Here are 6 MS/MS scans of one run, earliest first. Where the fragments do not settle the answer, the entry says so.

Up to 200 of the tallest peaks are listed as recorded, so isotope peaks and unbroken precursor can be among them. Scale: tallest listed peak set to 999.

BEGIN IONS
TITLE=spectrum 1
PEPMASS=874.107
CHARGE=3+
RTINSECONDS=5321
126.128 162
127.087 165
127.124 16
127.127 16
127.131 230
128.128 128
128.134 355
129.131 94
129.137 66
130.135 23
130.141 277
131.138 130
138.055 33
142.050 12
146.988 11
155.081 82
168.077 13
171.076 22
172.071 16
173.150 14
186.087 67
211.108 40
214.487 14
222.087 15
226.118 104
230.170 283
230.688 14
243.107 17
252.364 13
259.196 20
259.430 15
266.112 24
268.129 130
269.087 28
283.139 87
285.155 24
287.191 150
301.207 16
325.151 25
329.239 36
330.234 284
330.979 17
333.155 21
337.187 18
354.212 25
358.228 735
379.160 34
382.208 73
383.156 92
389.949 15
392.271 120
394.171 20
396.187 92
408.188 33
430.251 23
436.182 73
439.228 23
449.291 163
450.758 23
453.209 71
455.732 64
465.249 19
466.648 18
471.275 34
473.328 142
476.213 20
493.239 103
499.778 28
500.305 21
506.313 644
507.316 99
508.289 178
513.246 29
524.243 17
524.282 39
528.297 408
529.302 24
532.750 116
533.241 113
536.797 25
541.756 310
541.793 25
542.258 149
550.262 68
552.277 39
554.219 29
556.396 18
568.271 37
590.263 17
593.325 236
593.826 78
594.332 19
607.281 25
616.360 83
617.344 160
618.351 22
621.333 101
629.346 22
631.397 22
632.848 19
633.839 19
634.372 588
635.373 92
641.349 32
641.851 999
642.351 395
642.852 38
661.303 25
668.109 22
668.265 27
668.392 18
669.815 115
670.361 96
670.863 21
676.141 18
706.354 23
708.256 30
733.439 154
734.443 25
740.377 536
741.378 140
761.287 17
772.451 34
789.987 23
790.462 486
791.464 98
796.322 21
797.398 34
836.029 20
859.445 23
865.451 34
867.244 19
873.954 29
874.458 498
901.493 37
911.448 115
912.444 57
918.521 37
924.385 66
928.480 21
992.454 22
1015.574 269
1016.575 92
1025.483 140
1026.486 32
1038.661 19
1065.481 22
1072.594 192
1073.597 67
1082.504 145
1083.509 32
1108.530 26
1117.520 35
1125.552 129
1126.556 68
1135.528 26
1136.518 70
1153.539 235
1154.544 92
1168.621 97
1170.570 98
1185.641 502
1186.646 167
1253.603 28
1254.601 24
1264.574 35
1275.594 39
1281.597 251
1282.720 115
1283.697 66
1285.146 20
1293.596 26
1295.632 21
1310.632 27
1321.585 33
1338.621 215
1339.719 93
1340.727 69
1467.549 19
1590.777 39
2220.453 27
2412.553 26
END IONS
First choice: not identified

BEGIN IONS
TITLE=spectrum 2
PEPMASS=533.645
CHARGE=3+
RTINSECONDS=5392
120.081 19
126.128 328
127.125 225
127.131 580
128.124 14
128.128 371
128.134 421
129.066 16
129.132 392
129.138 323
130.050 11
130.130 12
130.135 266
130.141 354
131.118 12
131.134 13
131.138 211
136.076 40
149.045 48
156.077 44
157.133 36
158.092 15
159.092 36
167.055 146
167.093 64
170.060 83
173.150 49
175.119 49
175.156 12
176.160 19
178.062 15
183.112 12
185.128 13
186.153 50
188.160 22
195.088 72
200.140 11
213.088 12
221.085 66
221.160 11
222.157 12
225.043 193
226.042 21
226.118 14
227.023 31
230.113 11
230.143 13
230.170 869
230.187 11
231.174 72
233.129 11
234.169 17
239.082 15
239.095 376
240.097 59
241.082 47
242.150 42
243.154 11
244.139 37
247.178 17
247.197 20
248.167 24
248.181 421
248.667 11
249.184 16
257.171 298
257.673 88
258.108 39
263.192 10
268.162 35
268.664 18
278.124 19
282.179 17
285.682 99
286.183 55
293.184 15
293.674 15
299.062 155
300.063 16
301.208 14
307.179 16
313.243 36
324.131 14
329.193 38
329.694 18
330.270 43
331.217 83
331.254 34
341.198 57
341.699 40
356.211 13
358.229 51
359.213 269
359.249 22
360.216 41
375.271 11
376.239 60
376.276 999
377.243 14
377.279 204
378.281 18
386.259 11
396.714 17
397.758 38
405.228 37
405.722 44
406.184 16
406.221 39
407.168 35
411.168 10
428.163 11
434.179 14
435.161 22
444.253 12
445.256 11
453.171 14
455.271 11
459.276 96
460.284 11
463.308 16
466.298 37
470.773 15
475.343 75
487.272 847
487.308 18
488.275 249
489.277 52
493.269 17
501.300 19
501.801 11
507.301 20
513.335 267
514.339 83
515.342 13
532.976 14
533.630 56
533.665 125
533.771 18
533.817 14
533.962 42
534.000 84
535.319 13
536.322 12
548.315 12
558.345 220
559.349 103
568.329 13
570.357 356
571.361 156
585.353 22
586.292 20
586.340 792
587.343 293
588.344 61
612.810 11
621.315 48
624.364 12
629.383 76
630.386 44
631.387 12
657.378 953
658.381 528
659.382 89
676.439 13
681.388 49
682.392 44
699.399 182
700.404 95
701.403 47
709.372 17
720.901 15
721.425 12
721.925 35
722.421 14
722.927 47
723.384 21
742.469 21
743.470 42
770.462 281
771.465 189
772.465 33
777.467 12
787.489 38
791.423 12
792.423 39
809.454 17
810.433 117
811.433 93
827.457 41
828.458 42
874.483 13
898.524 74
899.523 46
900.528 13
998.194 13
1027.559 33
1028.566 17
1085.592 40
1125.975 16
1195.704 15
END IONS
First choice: (+229.16)-EQVALQEGHK(+229.16) with an M+2 precursor
Confidence: near certain, 99%
Annotation: [(126.128, "tag reporter"), (127.125, "tag reporter"), (127.131, "tag reporter"), (128.124, "tag reporter"), (128.128, "tag reporter"), (128.134, "tag reporter"), (129.132, "tag reporter"), (129.138, "tag reporter"), (130.130, "tag reporter"), (130.135, "tag reporter"), (130.141, "tag reporter"), (131.134, "tag reporter"), (131.138, "tag reporter"), (157.133, "int(AL-CO)"), (167.093, "int(GH-CO)"), (185.128, "int(AL)"), (195.088, "int(GH)"), (230.113, "int(QE-CO)"), (230.170, "tag ion"), (231.174, "tag ion isotope"), (240.097, "int(QE-H2O)"), (242.150, "int(LQ)"), (243.154, "int(LQ) isotope"), (257.171, "y2^2+"), (257.673, "y2^2+ isotope"), (258.108, "int(QE)"), (285.682, "y3^2+"), (286.183, "y3^2+ isotope"), (324.131, "int(EGH)"), (331.217, "a1"), (341.198, "y4-H2O^2+"), (341.699, "y4-H2O^2+ isotope"), (359.213, "b1"), (359.249, "y1-NH3"), (360.216, "b1 isotope"), (376.276, "y1"), (377.279, "y1 isotope"), (378.281, "y1 2nd isotope"), (405.228, "y5-H2O^2+"), (405.722, "y5-NH3^2+"), (406.221, "y5-NH3^2+ isotope"), (459.276, "a2"), (470.773, "y6^2+"), (487.272, "b2"), (488.275, "b2 isotope"), (489.277, "b2 2nd isotope"), (513.335, "y2"), (514.339, "y2 isotope"), (515.342, "y2 2nd isotope"), (532.976, "p^3+"), (558.345, "a3"), (559.349, "a3 isotope"), (568.329, "b3-H2O"), (570.357, "y3"), (571.361, "y3 isotope"), (586.340, "b3"), (587.343, "b3 isotope"), (588.344, "b3 2nd isotope"), (629.383, "a4"), (630.386, "a4 isotope"), (631.387, "a4 2nd isotope"), (657.378, "b4"), (658.381, "b4 isotope"), (659.382, "b4 2nd isotope"), (681.388, "y4-H2O"), (682.392, "y4-H2O isotope"), (699.399, "y4"), (700.404, "y4 isotope"), (701.403, "y4 2nd isotope"), (742.469, "a5"), (743.470, "a5 isotope"), (770.462, "b5"), (771.465, "b5 isotope"), (772.465, "b5 2nd isotope"), (809.454, "y5-H2O"), (810.433, "y5-NH3"), (811.433, "y5-NH3 isotope"), (827.457, "y5"), (828.458, "y5 isotope"), (898.524, "b6"), (899.523, "b6 isotope"), (900.528, "b6 2nd isotope"), (1027.559, "b7"), (1028.566, "b7 isotope")]

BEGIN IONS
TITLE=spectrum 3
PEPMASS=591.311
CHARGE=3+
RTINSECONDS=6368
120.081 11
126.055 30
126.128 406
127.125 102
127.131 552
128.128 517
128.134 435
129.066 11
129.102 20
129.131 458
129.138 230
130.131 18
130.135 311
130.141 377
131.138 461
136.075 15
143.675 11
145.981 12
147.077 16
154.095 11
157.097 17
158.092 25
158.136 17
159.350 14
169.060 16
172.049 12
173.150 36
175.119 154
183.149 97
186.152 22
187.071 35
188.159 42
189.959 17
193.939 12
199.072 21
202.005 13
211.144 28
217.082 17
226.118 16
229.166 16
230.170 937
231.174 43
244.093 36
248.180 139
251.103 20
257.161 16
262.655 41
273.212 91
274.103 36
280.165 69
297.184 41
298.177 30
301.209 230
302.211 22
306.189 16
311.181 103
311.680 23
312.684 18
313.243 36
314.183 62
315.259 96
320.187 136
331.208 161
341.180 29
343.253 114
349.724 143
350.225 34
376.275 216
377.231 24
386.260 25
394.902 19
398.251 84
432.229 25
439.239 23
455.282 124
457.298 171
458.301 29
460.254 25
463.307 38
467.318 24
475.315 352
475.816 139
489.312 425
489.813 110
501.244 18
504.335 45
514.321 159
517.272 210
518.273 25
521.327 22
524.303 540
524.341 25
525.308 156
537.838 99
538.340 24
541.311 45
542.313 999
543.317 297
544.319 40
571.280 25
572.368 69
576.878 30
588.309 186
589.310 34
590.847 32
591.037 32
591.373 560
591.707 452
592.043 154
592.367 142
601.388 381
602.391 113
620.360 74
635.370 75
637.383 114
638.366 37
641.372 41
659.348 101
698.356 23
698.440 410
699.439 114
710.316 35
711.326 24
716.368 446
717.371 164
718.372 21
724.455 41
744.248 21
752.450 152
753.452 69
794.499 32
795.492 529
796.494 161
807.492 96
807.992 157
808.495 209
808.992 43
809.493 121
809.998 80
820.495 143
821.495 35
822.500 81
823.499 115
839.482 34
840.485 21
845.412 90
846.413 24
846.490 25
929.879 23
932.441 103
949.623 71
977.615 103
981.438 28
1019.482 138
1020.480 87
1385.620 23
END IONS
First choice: (+229.16)-APGSPLSSEGAAGEGVR with an M+1 precursor
Confidence: near certain, 99%
Annotation: [(126.128, "tag reporter"), (127.125, "tag reporter"), (127.131, "tag reporter"), (128.128, "tag reporter"), (128.134, "tag reporter"), (129.131, "tag reporter"), (129.138, "tag reporter"), (130.131, "tag reporter"), (130.135, "tag reporter"), (130.141, "tag reporter"), (131.138, "tag reporter"), (158.092, "y1-NH3"), (175.119, "y1"), (230.170, "tag ion"), (231.174, "tag ion isotope"), (244.093, "int(GEG)"), (257.161, "y2-NH3"), (273.212, "a1"), (274.103, "int(SEG)"), (280.165, "int(SPL-H2O)"), (298.177, "int(SPL)"), (301.209, "b1"), (302.211, "b1 isotope"), (314.183, "y3-NH3"), (331.208, "y3"), (455.282, "b3"), (460.254, "y4"), (514.321, "a4"), (517.272, "y5"), (518.273, "y5 isotope"), (524.303, "b4-H2O"), (525.308, "b4-H2O isotope"), (542.313, "b4"), (543.317, "b4 isotope"), (544.319, "b4 2nd isotope"), (571.280, "y6-NH3"), (588.309, "y6"), (589.310, "y6 isotope"), (659.348, "y7"), (698.356, "y8-H2O"), (716.368, "y8"), (717.371, "y8 isotope"), (718.372, "y8 2nd isotope"), (724.455, "a6"), (752.450, "b6"), (753.452, "b6 isotope"), (839.482, "b7"), (840.485, "b7 isotope"), (845.412, "y9"), (846.413, "y9 isotope"), (932.441, "y10"), (1019.482, "y11"), (1020.480, "y11 isotope")]

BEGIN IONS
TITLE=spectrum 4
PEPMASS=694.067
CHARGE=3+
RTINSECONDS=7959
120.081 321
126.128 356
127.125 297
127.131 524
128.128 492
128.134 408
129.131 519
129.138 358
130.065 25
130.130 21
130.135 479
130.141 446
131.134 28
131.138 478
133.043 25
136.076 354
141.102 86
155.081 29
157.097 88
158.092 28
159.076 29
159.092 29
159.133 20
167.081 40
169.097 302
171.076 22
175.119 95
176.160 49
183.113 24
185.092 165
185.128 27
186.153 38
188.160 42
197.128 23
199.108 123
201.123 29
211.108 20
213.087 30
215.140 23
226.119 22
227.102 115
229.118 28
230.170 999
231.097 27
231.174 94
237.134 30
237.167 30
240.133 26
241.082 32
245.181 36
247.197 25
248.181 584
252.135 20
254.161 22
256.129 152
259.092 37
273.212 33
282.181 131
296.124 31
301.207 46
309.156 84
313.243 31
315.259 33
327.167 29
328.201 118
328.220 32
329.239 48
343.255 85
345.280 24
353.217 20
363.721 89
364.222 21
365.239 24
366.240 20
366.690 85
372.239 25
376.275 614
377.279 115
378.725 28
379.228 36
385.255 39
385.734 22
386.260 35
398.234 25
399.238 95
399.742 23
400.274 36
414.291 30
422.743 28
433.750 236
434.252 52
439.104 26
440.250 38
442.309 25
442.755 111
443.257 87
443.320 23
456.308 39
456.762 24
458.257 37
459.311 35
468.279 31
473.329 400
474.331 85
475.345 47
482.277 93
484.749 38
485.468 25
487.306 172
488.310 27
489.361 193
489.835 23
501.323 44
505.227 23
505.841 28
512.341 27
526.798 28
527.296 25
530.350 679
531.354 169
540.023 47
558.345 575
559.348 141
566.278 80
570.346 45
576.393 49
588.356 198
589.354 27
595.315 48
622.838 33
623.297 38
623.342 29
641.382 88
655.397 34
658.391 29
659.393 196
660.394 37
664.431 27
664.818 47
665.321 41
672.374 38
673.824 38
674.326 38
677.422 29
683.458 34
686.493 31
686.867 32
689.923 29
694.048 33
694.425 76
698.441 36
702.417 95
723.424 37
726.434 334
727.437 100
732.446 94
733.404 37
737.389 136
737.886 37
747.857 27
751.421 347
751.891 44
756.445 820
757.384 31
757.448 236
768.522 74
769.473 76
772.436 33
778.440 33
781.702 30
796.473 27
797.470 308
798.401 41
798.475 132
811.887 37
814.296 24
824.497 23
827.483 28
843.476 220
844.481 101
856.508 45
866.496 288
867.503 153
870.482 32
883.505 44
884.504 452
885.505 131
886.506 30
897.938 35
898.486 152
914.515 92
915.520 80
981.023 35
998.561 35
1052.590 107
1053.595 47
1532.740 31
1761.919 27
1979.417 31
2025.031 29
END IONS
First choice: (+229.16)-LGSAPAASPALASPEGPK(+229.16) with an M+1 precursor
Confidence: near certain, 99%
Annotation: [(126.128, "tag reporter"), (127.125, "tag reporter"), (127.131, "tag reporter"), (128.128, "tag reporter"), (128.134, "tag reporter"), (129.131, "tag reporter"), (129.138, "tag reporter"), (130.130, "tag reporter"), (130.135, "tag reporter"), (130.141, "tag reporter"), (131.134, "tag reporter"), (131.138, "tag reporter"), (141.102, "int(AP-CO)"), (155.081, "int(GP)"), (157.097, "int(SP-CO)"), (159.076, "int(SA)"), (167.081, "int(SP-H2O)"), (169.097, "int(AP)"), (185.092, "int(SP)"), (185.128, "int(AL)"), (199.108, "int(PE-CO)"), (227.102, "int(PE)"), (230.170, "tag ion"), (231.174, "tag ion isotope"), (237.167, "y2^2+"), (240.133, "int(APA)"), (256.129, "int(SAP)"), (282.181, "int(PAL)"), (315.259, "a1"), (327.167, "int(SAPA)"), (343.255, "b1"), (353.217, "int(PALA)"), (376.275, "y1"), (377.279, "y1 isotope"), (378.725, "y5^2+"), (379.228, "y5^2+ isotope"), (400.274, "b2"), (440.250, "int(PALAS)"), (459.311, "a3"), (473.329, "y2"), (474.331, "y2 isotope"), (487.306, "b3"), (488.310, "b3 isotope"), (512.341, "y3-H2O"), (530.350, "y3"), (531.354, "y3 isotope"), (558.345, "b4"), (559.348, "b4 isotope"), (641.382, "y4-H2O"), (655.397, "b5"), (659.393, "y4"), (660.394, "y4 isotope"), (698.441, "a6"), (726.434, "b6"), (727.437, "b6 isotope"), (756.445, "y5"), (757.448, "y5 isotope"), (769.473, "a7"), (797.470, "b7"), (798.475, "b7 isotope"), (843.476, "y6"), (844.481, "y6 isotope"), (856.508, "a8"), (866.496, "b8-H2O"), (867.503, "b8-H2O isotope"), (884.504, "b8"), (885.505, "b8 isotope"), (886.506, "b8 2nd isotope"), (914.515, "y7"), (915.520, "y7 isotope"), (1052.590, "b10"), (1053.595, "b10 isotope")]

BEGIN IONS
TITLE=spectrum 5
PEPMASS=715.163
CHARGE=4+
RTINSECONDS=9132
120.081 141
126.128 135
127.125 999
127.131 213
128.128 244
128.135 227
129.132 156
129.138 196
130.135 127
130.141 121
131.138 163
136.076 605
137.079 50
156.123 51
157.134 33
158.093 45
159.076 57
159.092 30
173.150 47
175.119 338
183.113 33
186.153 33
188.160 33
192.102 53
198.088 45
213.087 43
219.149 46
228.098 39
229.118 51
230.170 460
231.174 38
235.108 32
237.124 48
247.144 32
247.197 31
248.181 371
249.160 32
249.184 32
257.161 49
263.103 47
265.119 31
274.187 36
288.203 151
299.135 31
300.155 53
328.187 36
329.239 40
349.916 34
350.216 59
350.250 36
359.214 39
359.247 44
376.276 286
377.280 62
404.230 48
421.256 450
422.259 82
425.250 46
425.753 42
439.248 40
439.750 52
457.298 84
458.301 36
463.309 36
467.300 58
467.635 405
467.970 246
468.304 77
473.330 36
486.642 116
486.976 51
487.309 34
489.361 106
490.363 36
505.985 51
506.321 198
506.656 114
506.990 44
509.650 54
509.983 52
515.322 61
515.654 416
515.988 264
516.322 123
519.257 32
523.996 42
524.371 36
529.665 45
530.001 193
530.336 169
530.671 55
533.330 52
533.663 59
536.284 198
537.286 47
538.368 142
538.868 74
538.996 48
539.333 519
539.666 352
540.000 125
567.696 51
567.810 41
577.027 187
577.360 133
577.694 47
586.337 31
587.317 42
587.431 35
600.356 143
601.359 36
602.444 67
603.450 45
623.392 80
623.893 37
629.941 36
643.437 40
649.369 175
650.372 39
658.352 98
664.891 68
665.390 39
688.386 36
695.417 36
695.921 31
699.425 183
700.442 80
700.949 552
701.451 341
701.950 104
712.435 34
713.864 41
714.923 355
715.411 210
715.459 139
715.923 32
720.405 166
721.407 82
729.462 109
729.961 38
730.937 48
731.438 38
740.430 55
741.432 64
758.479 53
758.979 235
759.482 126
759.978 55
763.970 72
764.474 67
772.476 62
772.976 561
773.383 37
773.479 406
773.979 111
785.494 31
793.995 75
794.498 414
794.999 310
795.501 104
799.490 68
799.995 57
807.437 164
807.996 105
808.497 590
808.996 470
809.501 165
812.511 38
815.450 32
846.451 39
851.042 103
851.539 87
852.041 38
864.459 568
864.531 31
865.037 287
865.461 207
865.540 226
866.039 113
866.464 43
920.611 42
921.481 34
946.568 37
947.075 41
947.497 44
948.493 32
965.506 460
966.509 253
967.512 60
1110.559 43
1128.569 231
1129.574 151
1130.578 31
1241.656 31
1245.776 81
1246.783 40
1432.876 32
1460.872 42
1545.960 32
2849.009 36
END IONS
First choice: (+229.16)-K(+229.16)MK(+229.16)PLDGSALYTGSALDFVR with an M+1 precursor
Confidence: near certain, 99%
Annotation: [(120.081, "imm(F)"), (126.128, "tag reporter"), (127.125, "tag reporter"), (127.131, "tag reporter"), (128.128, "tag reporter"), (128.135, "tag reporter"), (129.132, "tag reporter"), (129.138, "tag reporter"), (130.135, "tag reporter"), (130.141, "tag reporter"), (131.138, "tag reporter"), (136.076, "imm(Y)"), (137.079, "imm(Y) isotope"), (158.093, "y1-NH3"), (159.076, "int(SA)"), (175.119, "y1"), (219.149, "int(FV-CO)"), (229.118, "int(LD)"), (230.170, "tag ion"), (231.174, "tag ion isotope"), (235.108, "int(DF-CO)"), (237.124, "int(YT-CO)"), (247.144, "int(FV)"), (257.161, "y2-NH3"), (263.103, "int(DF)"), (265.119, "int(YT)"), (274.187, "y2"), (300.155, "int(ALD)"), (359.247, "b3^3+"), (404.230, "y3-NH3"), (421.256, "y3"), (422.259, "y3 isotope"), (467.635, "b6^3+"), (467.970, "b6^3+ isotope"), (468.304, "b6^3+ 2nd isotope"), (486.642, "b7^3+"), (486.976, "b7^3+ isotope"), (487.309, "b7^3+ 2nd isotope"), (515.654, "b8^3+"), (515.988, "b8^3+ isotope"), (516.322, "b8^3+ 2nd isotope"), (519.257, "y4-NH3"), (536.284, "y4"), (537.286, "y4 isotope"), (538.368, "b3^2+"), (538.868, "b3^2+ isotope"), (539.333, "b9^3+"), (539.666, "b9^3+ isotope"), (540.000, "b9^3+ 2nd isotope"), (577.027, "b10^3+"), (577.360, "b10^3+ isotope"), (577.694, "b10^3+ 2nd isotope"), (587.431, "b1"), (643.437, "b5^2+"), (649.369, "y5"), (650.372, "y5 isotope"), (700.949, "b6^2+"), (701.451, "b6^2+ isotope"), (701.950, "b6^2+ 2nd isotope"), (720.405, "y6"), (721.407, "y6 isotope"), (729.462, "b7^2+"), (729.961, "b7^2+ isotope"), (763.970, "b8-H2O^2+"), (764.474, "b8-H2O^2+ isotope"), (772.976, "b8^2+"), (773.479, "b8^2+ isotope"), (773.979, "b8^2+ 2nd isotope"), (799.490, "b9-H2O^2+"), (799.995, "b9-H2O^2+ isotope"), (807.437, "y7"), (808.497, "b9^2+"), (808.996, "b9^2+ isotope"), (809.501, "b9^2+ 2nd isotope"), (846.451, "y8-H2O"), (864.459, "y8"), (865.037, "b10^2+"), (865.461, "y8 isotope"), (865.540, "b10^2+ isotope"), (866.039, "b10^2+ 2nd isotope"), (866.464, "y8 2nd isotope"), (946.568, "b11^2+"), (947.075, "b11^2+ isotope"), (947.497, "y9-H2O"), (948.493, "y9-H2O isotope"), (965.506, "y9"), (966.509, "y9 isotope"), (967.512, "y9 2nd isotope"), (1110.559, "y10-H2O"), (1128.569, "y10"), (1129.574, "y10 isotope"), (1130.578, "y10 2nd isotope"), (1241.656, "y11")]

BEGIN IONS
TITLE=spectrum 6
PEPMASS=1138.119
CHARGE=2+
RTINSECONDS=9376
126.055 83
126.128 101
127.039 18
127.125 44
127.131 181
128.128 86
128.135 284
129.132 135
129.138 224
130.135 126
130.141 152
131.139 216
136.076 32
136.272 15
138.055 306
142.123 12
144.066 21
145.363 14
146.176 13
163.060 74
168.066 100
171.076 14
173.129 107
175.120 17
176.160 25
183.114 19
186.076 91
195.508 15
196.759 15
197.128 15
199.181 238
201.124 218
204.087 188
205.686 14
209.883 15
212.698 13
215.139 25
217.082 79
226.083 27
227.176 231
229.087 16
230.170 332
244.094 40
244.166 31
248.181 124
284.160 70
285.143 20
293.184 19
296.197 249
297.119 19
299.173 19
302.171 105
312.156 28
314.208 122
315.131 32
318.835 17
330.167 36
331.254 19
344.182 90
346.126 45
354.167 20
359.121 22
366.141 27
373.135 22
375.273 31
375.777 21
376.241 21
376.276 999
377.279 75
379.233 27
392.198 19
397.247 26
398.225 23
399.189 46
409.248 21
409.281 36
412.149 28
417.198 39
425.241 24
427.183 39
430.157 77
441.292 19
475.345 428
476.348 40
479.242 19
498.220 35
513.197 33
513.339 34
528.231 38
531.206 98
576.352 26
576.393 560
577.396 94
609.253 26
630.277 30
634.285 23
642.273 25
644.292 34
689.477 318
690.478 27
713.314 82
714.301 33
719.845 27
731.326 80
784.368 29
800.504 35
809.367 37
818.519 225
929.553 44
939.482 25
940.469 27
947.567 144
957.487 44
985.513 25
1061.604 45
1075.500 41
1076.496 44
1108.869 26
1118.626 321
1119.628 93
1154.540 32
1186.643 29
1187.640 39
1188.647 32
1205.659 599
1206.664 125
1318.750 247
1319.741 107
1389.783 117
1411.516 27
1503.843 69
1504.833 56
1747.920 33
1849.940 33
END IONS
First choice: LISLTDENALSGNEELTVK(+229.16)
Confidence: near certain, 99%
Annotation: [(126.128, "tag reporter"), (127.125, "tag reporter"), (127.131, "tag reporter"), (128.128, "tag reporter"), (128.135, "tag reporter"), (129.132, "tag reporter"), (129.138, "tag reporter"), (130.135, "tag reporter"), (130.141, "tag reporter"), (131.139, "tag reporter"), (173.129, "int(IS-CO)"), (183.114, "int(IS-H2O)"), (197.128, "int(LT-H2O)"), (199.181, "a2"), (201.124, "int(IS)"), (215.139, "int(LT)"), (217.082, "int(TD)"), (226.083, "int(EN-H2O)"), (227.176, "b2"), (230.170, "tag ion"), (244.094, "int(EN)"), (284.160, "int(SLT-H2O)"), (296.197, "b3-H2O"), (297.119, "int(ENA-H2O)"), (299.173, "int(NAL)"), (302.171, "int(SLT)"), (312.156, "int(LTD-H2O)"), (314.208, "b3"), (315.131, "int(ENA)"), (330.167, "int(LTD)"), (344.182, "int(ELT)"), (346.126, "int(TDE)"), (359.121, "int(DEN)"), (373.135, "int(NEE)"), (376.276, "y1"), (377.279, "y1 isotope"), (409.281, "b4-H2O"), (417.198, "int(SLTD)"), (430.157, "int(DENA)"), (475.345, "y2"), (476.348, "y2 isotope"), (576.393, "y3"), (577.396, "y3 isotope"), (689.477, "y4"), (690.478, "y4 isotope"), (800.504, "y5-H2O"), (818.519, "y5"), (929.553, "y6-H2O"), (939.482, "b9-H2O"), (940.469, "b9-NH3"), (947.567, "y6"), (957.487, "b9"), (1061.604, "y7"), (1118.626, "y8"), (1119.628, "y8 isotope"), (1187.640, "y9-H2O"), (1188.647, "y9-H2O isotope"), (1205.659, "y9"), (1206.664, "y9 isotope"), (1318.750, "y10"), (1389.783, "y11")]

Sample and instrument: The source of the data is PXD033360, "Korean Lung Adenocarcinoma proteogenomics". Species of origin: Homo sapiens. Cryo-pulverized tissue lysed in 8 M urea, reduced, alkylated, LysC/trypsin digested, TMT 10-plex labelled, high-pH reversed-phase fractionated (24 fractions), nanoLC C18 50 cm, 180 min gradient, Q Exactive DDA HCD. Experimental condition: material: lung tissue; clinical group: never-smoker lung adenocarcinoma without EGFR or ALK alteration; extract: tryptic peptides, high-pH reversed-phase fraction, global proteome; fraction: 2. Peptides were produced with trypsin as the protease. The fragmentation method was HCD, and the measurements were made on Q Exactive.